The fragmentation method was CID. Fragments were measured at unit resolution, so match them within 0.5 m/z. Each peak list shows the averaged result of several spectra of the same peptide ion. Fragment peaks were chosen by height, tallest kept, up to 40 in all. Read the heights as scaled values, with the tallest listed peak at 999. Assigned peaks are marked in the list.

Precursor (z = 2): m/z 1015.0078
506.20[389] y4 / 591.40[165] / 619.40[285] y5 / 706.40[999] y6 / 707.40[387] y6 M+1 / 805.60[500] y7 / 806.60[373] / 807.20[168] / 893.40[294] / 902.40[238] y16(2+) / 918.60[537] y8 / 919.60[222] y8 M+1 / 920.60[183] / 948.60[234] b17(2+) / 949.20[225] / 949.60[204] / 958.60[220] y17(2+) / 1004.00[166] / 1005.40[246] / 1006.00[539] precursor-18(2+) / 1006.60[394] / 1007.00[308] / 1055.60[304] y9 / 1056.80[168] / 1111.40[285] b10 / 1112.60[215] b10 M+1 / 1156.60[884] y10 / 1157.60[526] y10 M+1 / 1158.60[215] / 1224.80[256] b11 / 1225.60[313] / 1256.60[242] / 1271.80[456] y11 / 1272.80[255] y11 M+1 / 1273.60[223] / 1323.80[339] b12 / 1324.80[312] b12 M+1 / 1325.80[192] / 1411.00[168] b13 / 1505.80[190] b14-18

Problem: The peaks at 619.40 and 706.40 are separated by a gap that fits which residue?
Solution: The distance between the peaks is 87.00, which fits the residue mass of serine (S), 87.03.

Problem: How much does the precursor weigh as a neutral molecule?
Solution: Take the m/z, subtract 1.00728, multiply what remains by 2, and you get 2028.001 Da.

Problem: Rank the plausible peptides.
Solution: ILSESEVDTHLVSLSERD, very strong

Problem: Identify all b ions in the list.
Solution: b10, b11, b12, b13 and b17.